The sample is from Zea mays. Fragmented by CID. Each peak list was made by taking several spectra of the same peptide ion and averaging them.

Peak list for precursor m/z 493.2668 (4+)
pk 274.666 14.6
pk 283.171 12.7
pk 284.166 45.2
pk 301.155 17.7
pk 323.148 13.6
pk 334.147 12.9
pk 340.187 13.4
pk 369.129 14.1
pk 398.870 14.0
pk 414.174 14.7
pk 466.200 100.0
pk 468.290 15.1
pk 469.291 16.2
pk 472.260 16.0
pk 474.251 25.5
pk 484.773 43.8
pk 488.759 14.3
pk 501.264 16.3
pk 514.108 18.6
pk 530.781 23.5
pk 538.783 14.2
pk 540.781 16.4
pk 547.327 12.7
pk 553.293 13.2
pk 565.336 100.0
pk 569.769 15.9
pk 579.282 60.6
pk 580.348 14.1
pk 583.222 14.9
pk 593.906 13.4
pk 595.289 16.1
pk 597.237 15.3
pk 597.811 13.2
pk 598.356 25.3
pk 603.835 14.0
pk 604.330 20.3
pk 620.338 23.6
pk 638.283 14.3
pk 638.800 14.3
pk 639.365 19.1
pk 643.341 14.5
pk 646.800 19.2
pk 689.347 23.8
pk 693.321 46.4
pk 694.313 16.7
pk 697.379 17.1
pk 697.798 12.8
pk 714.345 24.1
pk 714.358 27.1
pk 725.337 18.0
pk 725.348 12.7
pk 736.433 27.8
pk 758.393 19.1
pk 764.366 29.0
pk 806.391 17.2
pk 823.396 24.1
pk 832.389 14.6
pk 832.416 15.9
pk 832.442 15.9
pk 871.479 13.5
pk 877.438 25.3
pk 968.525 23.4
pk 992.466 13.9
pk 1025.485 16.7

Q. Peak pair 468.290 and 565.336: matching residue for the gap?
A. The spacing comes out at 97.046. That corresponds to proline (P), residue mass 97.053.

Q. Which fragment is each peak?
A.
y2 +HK	284.166
y4 +AI	468.290
y5 +P	565.336
y5++	283.171
y11++	603.835
y12++ +A	639.365
b4	466.200
b5 +I	579.282
b6 +N	693.321
b7 +A	764.366
b8 +L	877.438
b9 +D	992.466
b12++ +KDG	646.800
y5-NH3++	274.666
y8-H2O	832.442
y10-NH3++	538.783
b3-NH3	334.147
b12-NH3++	638.283
p-H2O++++	488.759
y11++ M+1	604.330
b6 M+1	694.313

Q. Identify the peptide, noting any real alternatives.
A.
  HNVDINALDKDGLPAIHK (confidence 99%)

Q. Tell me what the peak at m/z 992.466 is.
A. m/z 992.466: b9, the first 9 residues (HNVDINALD), charge 1+.

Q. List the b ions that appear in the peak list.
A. b4, b5, b6, b7, b8, b9 and b12.

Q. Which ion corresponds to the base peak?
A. m/z 466.200: b4, the first 4 residues (HNVD), charge 1+.